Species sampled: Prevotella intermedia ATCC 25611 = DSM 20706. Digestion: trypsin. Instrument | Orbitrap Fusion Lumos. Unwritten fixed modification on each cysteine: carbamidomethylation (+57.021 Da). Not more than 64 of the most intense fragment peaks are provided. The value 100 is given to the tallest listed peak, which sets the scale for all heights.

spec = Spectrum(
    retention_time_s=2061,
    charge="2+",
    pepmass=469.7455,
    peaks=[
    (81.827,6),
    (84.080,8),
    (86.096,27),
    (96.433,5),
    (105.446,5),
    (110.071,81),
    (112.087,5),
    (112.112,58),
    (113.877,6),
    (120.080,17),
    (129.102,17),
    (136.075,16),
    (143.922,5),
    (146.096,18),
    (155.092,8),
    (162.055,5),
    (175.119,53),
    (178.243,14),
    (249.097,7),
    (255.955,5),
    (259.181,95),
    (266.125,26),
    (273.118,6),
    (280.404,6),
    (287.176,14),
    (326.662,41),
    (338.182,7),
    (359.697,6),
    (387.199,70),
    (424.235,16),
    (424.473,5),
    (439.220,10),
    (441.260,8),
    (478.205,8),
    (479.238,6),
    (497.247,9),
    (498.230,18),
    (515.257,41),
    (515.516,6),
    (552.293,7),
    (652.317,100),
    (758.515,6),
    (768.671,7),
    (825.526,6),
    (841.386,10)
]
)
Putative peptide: [Delta:H(2)C(2)]-FLHQPDR
Confidence: 0.80
Close rivals: other, probability 0.20
Precursor neutral mass: 937.476 Da
Assigned peaks: 652.317: y5; 259.181: a2; 110.071: immonium H; 387.199: y3; 175.119: y1; 515.257: y4; 326.662: y5++; 86.096: immonium L/I; 266.125: HQ internal; 146.096: a1; 498.230: y4-NH3; 120.080: immonium F; 424.235: b3; 287.176: b2; 497.247: y4-H2O; 478.205: HQPD internal; 552.293: b4; 273.118: y2-NH3; 112.087: immonium R-NH3